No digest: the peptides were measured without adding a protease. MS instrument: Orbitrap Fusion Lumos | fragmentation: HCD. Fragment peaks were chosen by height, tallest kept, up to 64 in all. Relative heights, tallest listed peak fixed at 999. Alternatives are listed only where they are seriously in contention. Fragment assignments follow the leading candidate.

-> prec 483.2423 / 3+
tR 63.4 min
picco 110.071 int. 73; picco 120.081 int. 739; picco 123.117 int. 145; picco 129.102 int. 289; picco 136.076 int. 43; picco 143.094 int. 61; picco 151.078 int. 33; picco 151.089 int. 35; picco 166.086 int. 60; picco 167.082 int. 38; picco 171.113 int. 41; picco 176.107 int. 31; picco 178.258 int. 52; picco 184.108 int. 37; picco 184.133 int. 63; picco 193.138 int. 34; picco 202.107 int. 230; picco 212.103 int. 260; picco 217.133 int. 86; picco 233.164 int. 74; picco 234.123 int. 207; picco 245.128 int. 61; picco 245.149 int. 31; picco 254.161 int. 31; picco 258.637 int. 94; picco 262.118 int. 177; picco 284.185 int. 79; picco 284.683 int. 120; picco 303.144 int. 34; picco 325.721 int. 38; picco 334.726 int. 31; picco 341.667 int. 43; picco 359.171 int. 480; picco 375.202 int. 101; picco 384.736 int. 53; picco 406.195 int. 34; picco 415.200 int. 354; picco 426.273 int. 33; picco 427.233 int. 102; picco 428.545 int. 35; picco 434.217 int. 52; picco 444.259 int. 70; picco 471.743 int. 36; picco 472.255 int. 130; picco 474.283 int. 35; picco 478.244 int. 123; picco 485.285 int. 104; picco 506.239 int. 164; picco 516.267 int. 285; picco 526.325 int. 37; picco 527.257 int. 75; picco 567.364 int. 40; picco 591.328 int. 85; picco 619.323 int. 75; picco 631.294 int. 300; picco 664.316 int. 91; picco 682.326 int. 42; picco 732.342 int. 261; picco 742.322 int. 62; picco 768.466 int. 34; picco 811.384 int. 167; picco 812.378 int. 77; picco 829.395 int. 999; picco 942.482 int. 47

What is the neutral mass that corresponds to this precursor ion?
Multiplying (m/z − 1.00728) by 3 gives a neutral mass of 1446.705 Da.

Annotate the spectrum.
mz,ion
110.071,immonium H
120.081,immonium F
166.086,y1
184.108,PN-CO internal
212.103,PN internal
217.133,a2
234.123,NF-CO internal
245.128,b2
258.637,y4++
262.118,NF internal
303.144,y2
359.171,b3
375.202,NFI internal
406.195,y7-H2O++
415.200,y7++
434.217,y11+++
471.743,y8++
472.255,PNFI internal
478.244,a4
506.239,b4
516.267,y4
527.257,PTDGR internal
591.328,a5
619.323,b5
631.294,y5
664.316,PTDGRH internal
732.342,y6
811.384,y7-H2O
829.395,y7
942.482,y8

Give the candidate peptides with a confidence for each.
FPNFIPTDGRHF, 99%